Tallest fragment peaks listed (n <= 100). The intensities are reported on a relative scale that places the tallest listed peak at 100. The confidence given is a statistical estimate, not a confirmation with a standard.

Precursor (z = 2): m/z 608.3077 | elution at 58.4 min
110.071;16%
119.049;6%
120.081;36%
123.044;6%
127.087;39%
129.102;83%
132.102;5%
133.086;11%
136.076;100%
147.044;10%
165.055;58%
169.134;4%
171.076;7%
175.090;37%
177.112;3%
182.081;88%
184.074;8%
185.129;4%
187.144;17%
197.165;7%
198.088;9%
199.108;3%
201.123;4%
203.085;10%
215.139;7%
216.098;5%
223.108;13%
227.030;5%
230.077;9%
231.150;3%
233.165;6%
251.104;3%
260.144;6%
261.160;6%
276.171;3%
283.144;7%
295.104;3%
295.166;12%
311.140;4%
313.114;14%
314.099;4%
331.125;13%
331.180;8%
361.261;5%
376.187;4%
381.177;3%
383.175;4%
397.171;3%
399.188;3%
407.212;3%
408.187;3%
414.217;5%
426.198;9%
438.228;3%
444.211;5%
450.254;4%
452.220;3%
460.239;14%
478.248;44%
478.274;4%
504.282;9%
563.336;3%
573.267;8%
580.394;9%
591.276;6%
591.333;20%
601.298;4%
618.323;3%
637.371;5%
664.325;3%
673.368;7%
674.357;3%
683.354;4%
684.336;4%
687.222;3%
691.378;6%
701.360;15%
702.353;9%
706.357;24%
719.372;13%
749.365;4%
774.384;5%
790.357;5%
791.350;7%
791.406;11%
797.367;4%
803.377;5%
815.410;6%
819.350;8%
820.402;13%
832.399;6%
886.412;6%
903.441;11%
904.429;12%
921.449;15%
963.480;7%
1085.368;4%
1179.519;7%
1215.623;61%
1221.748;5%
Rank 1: AMKFIDNTLY
Match probability: 99%
Elemental formula: C56H86N12O16S
Precursor mass error: +0.2 ppm
Intensity explained: 43%
Backbone bonds with an ion: 8 of 9
Protein: Interleukin-18 (IL18, Q14116)
Measured neutral mass: 1214.601 Da
Annotation:
F immonium: 120.081
Y immonium: 136.076
a2: 175.090
y1: 182.081
b2: 203.085
y2: 295.166
internal DNT-H2O: 313.114
internal DNT: 331.125
b3: 331.180
internal FID: 376.187
internal MKF: 407.212
internal IDNT: 444.211
a4: 450.254
b8-H2O++: 452.220
b4-H2O: 460.239
b4: 478.248
internal KFID: 504.282
a5: 563.336
b5: 591.333
b6: 706.357
b7-NH3: 803.377
b7: 820.402
b8-H2O: 903.441
b8-NH3: 904.429
b8: 921.449

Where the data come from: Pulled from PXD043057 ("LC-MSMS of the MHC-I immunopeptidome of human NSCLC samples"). Sample species: Homo sapiens. There was no protease digestion in this experiment. Source instrument: orbitrap.